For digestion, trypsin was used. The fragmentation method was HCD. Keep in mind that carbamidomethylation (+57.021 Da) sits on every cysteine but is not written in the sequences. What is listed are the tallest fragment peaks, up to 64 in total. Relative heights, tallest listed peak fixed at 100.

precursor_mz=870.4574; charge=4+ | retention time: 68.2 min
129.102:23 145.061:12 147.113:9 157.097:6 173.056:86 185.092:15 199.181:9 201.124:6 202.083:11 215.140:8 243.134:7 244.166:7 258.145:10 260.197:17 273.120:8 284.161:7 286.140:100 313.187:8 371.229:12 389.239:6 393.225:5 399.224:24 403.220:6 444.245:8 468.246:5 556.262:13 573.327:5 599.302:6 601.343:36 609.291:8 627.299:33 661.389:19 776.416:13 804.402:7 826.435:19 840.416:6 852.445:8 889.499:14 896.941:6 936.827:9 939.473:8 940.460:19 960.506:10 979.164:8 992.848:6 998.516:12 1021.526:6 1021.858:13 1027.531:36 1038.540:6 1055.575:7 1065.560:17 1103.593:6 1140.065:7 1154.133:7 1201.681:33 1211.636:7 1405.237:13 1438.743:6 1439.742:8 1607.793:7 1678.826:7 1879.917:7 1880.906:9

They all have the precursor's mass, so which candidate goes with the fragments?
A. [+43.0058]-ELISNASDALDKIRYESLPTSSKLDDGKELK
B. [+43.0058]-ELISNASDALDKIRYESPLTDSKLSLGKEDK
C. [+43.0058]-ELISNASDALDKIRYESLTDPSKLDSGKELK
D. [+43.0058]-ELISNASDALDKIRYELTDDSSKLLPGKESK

Best fit: C
Counting the matched b and y ions gives 13 for A, 12 for B, 17 for C and 11 for D.

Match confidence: 99%
Fragment assignments: 129.10 [y1-H2O], 145.06 [a1], 147.11 [y1], 157.10 [internal PS-CO], 173.06 [b1], 185.09 [internal PS], 201.12 [internal IS], 202.08 [internal SN], 215.14 [internal LT], 243.13 [internal EL], 258.15 [a2], 260.20 [y2], 273.12 [internal SNA], 286.14 [b2], 313.19 [internal PSK], 371.23 [a3], 389.24 [y3], 399.22 [b3], 444.25 [internal SKLD], 468.25 [b4-H2O], 601.34 [y11^2], 661.39 [y6], 776.42 [y7], 889.50 [y8], 936.83 [y25^3], 960.51 [y26^3], 998.52 [y27^3], 1027.53 [y28^3], 1154.13 [y20^2], 1201.68 [y11], 1211.64 [y21^2]